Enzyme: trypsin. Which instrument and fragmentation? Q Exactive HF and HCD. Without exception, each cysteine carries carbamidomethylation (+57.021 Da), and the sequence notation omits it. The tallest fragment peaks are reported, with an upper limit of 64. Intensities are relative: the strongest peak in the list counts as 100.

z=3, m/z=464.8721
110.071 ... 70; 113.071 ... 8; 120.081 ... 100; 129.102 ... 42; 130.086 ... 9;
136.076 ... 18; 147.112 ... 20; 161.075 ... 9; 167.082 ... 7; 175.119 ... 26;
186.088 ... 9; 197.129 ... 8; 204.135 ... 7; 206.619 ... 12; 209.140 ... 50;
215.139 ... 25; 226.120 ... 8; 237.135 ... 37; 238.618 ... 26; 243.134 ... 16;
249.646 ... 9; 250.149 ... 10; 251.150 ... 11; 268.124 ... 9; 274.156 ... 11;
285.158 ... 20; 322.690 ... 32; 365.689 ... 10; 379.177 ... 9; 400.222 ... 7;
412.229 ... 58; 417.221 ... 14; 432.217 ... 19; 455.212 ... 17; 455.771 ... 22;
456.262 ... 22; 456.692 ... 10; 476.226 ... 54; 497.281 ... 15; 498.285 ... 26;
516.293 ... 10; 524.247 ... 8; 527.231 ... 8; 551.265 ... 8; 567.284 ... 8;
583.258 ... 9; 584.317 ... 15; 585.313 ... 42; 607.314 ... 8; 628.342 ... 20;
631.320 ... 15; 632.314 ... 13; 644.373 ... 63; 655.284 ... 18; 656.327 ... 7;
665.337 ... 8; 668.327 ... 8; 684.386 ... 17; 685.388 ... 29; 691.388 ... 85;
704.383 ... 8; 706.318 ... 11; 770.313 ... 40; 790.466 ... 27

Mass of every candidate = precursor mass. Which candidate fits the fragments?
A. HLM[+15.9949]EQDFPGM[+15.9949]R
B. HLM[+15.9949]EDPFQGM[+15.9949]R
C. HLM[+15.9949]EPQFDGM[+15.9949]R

(A)

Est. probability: 0.99
Ion assignments: H immonium (110.071), F immonium (120.081), y1 (175.119), y4-64^2 (206.619), y4^2 (238.618), b2 (251.150), y3 (379.177), y4-64 (412.229), y4 (476.226), b4 (527.231), b5 (655.284), b6-64 (706.318), b6 (770.313)